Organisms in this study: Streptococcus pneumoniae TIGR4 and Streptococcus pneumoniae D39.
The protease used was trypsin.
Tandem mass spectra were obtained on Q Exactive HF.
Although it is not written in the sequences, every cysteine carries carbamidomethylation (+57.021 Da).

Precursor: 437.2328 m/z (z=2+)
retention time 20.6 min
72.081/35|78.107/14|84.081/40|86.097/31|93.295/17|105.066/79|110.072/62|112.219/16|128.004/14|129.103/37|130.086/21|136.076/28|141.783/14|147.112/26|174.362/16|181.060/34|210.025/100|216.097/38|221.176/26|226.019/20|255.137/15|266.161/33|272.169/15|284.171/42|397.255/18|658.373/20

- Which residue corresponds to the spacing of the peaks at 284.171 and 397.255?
  The gap comes to 113.084. The residue that fits is leucine or isoleucine (L/I), residue mass 113.084.

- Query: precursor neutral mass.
  872.451 Da, from (m/z − 1.00728) × 2.

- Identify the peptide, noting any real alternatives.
  SQNFLHK
Confidence: 99%
Not ruled out: none

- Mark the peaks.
    110.072 imm(H)
  284.171 y2
  84.081 imm(K-NH3)
  216.097 b2
  129.103 y1-H2O
  266.161 y2-H2O
  86.097 imm(L/I)
  147.112 y1
  130.086 y1-NH3
  658.373 y5
  397.255 y3

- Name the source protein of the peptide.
  ATP-dependent DNA helicase (pcrA, A0A0H2ZN88, Streptococcus pneumoniae), residues 341 to 347.